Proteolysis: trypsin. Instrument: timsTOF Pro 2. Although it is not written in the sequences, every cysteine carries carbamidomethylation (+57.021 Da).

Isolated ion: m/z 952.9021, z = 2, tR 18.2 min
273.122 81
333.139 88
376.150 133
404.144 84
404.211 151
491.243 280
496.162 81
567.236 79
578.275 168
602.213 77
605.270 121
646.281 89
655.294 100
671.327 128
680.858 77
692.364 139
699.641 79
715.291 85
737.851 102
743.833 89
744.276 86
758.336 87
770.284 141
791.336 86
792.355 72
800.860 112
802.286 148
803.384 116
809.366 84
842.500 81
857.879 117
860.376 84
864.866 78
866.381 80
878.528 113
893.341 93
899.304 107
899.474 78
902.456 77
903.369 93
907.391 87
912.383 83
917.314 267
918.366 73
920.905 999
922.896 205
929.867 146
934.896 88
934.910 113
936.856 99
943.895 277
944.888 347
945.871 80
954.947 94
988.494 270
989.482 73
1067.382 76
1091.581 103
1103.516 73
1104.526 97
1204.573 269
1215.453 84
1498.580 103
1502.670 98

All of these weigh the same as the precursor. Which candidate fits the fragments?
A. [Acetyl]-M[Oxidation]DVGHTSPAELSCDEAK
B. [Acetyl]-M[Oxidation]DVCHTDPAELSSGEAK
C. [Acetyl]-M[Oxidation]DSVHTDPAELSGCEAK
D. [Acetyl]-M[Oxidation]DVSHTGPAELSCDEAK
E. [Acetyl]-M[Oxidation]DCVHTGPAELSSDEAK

The answer is B. Match counts for b and y ions: 2 for A, 11 for B, 1 for C, 2 for D and 5 for E.

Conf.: confident
Fragment ions: y4 (404.211) | y5 (491.243) | y6 (578.275) | y10 (988.494) | y11 (1103.516) | y12 (1204.573) | y13++ (671.327) | y15++ (800.860) | b3 (404.144) | b6 (802.286) | b7 (917.314) | y8-NH3 (803.384) | y15-NH3++ (792.355) | b7-H2O (899.304) | b9-H2O (1067.382) | a3 (376.150) | parent-CH4SO++ (920.905) | parent-H2O++ (943.895) | y11 iso1 (1104.526)